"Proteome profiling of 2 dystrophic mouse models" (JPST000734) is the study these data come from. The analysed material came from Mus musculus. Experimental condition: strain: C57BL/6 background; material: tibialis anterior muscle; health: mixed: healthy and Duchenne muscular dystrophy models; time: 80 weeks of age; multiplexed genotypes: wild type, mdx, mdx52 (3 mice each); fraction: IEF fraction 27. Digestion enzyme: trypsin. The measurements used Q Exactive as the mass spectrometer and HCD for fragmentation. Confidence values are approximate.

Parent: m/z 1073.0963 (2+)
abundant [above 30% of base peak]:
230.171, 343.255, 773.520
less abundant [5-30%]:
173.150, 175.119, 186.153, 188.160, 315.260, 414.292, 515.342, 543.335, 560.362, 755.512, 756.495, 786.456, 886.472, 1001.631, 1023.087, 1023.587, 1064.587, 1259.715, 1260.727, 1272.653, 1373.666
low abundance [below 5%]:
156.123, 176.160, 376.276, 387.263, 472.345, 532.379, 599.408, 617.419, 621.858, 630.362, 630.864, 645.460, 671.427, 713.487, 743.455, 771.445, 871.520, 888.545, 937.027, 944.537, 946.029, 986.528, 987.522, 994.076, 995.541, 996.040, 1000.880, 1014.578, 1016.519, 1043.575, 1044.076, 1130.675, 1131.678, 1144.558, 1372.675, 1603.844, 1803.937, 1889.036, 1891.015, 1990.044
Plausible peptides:
1. [TMT6plex]-IAEK[Succinyl]DEEIDQLK[TMT6plex]R	0.90
Calculated mass: 2144.1731 Da | Error: +2.3 ppm | Measured neutral mass: 2144.178 Da | Residues whose order the peaks leave open: none
Marked peaks: 230.171 (tag ion) | 343.255 (b1+) | 773.520 (y4+) | 315.260 (a1+) | 543.335 (b3+) | 414.292 (b2+) | 175.119 (y1+) | 886.472 (b5+) | 756.495 (y4-NH3+) | 1260.727 (y8+ iso1) | 1259.715 (y8+) | 755.512 (y4-H2O+) | 1064.587 (prec-NH3++) | 1001.631 (y6+) | 515.342 (a3+) | 630.864 (y8++ iso1) | 599.408 (QLK[TMT6plex] internal) | 630.362 (y8++) | 888.545 (y5+) | 743.455 (a4+) | 1372.675 (b9+) | 771.445 (b4+) | 645.460 (y3+) | 1131.678 (y7+ iso1) | 1130.675 (y7+) | 1144.558 (b7+) | 871.520 (y5-NH3+) | 532.379 (y2+)